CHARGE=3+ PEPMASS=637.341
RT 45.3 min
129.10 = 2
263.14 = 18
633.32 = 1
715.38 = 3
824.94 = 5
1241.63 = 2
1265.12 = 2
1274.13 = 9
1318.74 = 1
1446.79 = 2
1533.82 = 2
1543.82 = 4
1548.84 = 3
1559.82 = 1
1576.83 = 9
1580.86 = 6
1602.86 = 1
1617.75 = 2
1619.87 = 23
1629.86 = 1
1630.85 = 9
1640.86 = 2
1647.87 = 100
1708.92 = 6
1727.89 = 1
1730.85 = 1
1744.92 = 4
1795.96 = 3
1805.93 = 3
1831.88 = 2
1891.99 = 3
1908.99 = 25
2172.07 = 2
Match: NSQGFRVQKREVFAPF (90%)
Modifications: none
Calculated monoisotopic mass: 1908.9959 Da
Backbone bonds with an ion: 7 of 15
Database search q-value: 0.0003
Neutral mass: 1909.001 Da
Assignments:
129.10 = 2 unassigned
263.14 = 18 y2+
633.32 = 1 unassigned
715.38 = 3 b12++
824.94 = 5 unassigned
1241.63 = 2 unassigned
1265.12 = 2 unassigned
1274.13 = 9 unassigned
1318.74 = 1 unassigned
1446.79 = 2 unassigned
1533.82 = 2 unassigned
1543.82 = 4 unassigned
1548.84 = 3 a13+
1559.82 = 1 unassigned
1576.83 = 9 b13+
1580.86 = 6 y13+
1602.86 = 1 unassigned
1617.75 = 2 unassigned
1619.87 = 23 a14+
1629.86 = 1 b14-H2O+
1630.85 = 9 b14-NH3+
1640.86 = 2 unassigned
1647.87 = 100 b14+
1708.92 = 6 y14+
1727.89 = 1 b15-NH3+
1730.85 = 1 unassigned
1744.92 = 4 b15+
1795.96 = 3 y15+
1805.93 = 3 unassigned
1831.88 = 2 unassigned
1891.99 = 3 unassigned
1908.99 = 25 unassigned
2172.07 = 2 unassigned
Apparently also in the isolation window: RATEKETIEVFM(+15.99)RSSFKDIDQ/4 at m/z 637.32, with 1617.75 (y13+); 1730.85 (y14+); 1831.88 (y15+); 2172.07 (b18+)

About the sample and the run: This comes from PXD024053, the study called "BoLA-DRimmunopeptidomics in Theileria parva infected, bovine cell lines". Biological source: Bos taurus. These peptides were analyzed without prior protease digestion.